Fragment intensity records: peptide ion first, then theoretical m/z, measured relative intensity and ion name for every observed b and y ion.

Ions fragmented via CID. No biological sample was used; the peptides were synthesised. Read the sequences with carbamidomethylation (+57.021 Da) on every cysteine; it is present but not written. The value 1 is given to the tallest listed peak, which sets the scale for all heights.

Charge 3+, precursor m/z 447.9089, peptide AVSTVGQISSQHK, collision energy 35
• 171.113|0.050 (b(2)+)
• 492.267|0.020 (y(9)++)
• 542.791|0.030 (y(10)++)
• 586.294|1.000 (y(5)+)

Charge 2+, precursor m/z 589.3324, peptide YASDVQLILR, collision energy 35
• 175.119|0.050 (y(1)+)
• 235.108|0.240 (b(2)+)
• 288.203|0.260 (y(2)+)
• 322.140|0.060 (b(3)+)
• 371.253|0.020 (y(6)++)
• 401.287|0.220 (y(3)+)
• 428.766|0.010 (y(7)++)
• 437.167|0.100 (b(4)+)
• 472.282|0.070 (y(8)++)
• 507.801|0.090 (y(9)++)
• 514.371|0.240 (y(4)+)
• 536.235|0.200 (b(5)+)
• 642.430|0.530 (y(5)+)
• 664.294|0.090 (b(6)+)
• 741.498|0.200 (y(6)+)
• 777.378|0.110 (b(7)+)
• 856.525|0.170 (y(7)+)
• 890.462|0.180 (b(8)+)
• 943.557|1.000 (y(8)+)
• 1003.546|0.120 (b(9)+)
• 1014.594|0.070 (y(9)+)

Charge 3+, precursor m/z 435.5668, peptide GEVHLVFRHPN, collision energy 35
• 133.061|0.020 (y(1)+)
• 187.071|0.184 (b(2)+)
• 212.103|0.020 (b(4)++)
• 230.114|0.653 (y(2)+)
• 262.140|0.020 (y(4)++)
• 268.645|0.020 (b(5)++)
• 286.140|0.051 (b(3)+)
• 318.179|0.020 (b(6)++)
• 335.675|0.092 (y(5)++)
• 367.172|0.020 (y(3)+)
• 385.209|0.071 (y(6)++)
• 391.713|0.143 (b(7)++)
• 423.199|0.051 (b(4)+)
• 441.751|0.061 (y(7)++)
• 469.764|0.112 (b(8)++)
• 510.280|0.531 (y(8)++)
• 523.274|0.071 (y(4)+)
• 536.283|0.102 (b(5)+)
• 538.293|1.000 (b(9)++)
• 559.815|0.704 (y(9)++)
• 586.820|0.082 (b(10)++)
• 624.336|0.031 (y(10)++)
• 635.351|0.143 (b(6)+)
• 670.342|0.092 (y(5)+)
• 769.410|0.061 (y(6)+)
• 782.420|0.020 (b(7)+)
• 882.494|0.051 (y(7)+)
• 938.521|0.051 (b(8)+)

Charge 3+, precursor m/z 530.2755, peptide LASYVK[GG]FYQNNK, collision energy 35
• 185.128|0.090 (b(2)+)
• 261.156|0.010 (y(2)+)
• 272.160|0.020 (b(3)+)
• 333.664|0.050 (y(5)++)
• 375.199|0.060 (y(3)+)
• 388.719|0.030 (b(6)++)
• 407.198|0.070 (y(6)++)
• 435.224|0.010 (b(4)+)
• 462.253|0.010 (b(7)++)
• 503.257|0.150 (y(4)+)
• 534.292|0.030 (b(5)+)
• 543.785|0.010 (b(8)++)
• 577.801|0.120 (y(8)++)
• 607.814|0.020 (b(9)++)
• 659.333|0.070 (y(9)++)
• 664.835|0.010 (b(10)++)
• 666.321|0.130 (y(5)+)
• 702.849|1.000 (y(10)++)
• 721.857|0.010 (b(11)++)
• 738.367|0.180 (y(11)++)
• 776.430|0.020 (b(6)+)
• 813.389|0.120 (y(6)+)
• 923.499|0.010 (b(7)+)